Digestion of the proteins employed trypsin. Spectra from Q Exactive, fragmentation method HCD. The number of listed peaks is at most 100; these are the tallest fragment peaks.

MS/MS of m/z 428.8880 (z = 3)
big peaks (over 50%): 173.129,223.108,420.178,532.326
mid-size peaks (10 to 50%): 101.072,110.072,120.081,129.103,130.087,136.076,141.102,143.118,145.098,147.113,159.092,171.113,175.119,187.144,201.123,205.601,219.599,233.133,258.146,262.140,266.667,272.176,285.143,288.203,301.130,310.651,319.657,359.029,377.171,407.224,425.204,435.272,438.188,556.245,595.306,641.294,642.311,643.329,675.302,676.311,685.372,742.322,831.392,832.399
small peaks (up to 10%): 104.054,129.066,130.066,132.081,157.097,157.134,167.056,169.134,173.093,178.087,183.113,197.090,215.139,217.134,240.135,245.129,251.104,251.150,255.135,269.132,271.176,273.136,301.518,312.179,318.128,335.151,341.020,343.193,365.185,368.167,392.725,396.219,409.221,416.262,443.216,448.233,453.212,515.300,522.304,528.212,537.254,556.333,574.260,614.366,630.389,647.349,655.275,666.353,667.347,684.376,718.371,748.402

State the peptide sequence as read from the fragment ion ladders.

Taking the precursor at m/z 428.8880 with its charge of 3+, we get a neutral mass of 1283.642 Da.

y series, read from the C-terminus, beginning at water plus a proton (19.018):
y1 175.119: +156.101 = R
y2 288.203: +113.084 = L/I
y3 435.272: +147.069 = F
y4 532.326: +97.054 = P
y5 647.349: +115.023 = D
y6 748.402: +101.053 = T
Delta mass, final y ion to intact peptide (MH+): 536.25 = a gap of unknown composition

b ions: N-terminus first, starting mass one proton (1.007):
b2 301.130: +300.123 = a gap (could be H + Y, or N + W, in either order)
b3 438.188: +137.058 = H
b4 537.254: +99.066 = V

Together the steps give <gap 300.123>HVTDPFLR, with each open stretch written as its mass. Any L could be I.

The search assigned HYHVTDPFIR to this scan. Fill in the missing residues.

300.123 Da is HY, whose residues add up to 300.122.
Peptide mass: 1283.641 Da (calculated).

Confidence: 99%
Matched peaks: 175.119: y(1), 288.203: y(2), 435.272: y(3), 532.326: y(4), 266.667: y(4)²⁺, 647.349: y(5), 748.402: y(6), 301.130: b(2), 438.188: b(3), 219.599: b(3)²⁺, 537.254: b(4), 269.132: b(4)²⁺, 319.657: b(5)²⁺, 377.171: b(6)²⁺, 271.176: y(2)-NH3, 515.300: y(4)-NH3, 420.178: b(3)-H2O, 310.651: b(5)-H2O²⁺, 368.167: b(6)-H2O²⁺, 273.136: a(2), 453.212: internal-HVTD, 110.072: immonium H, 120.081: immonium F, 136.076: immonium Y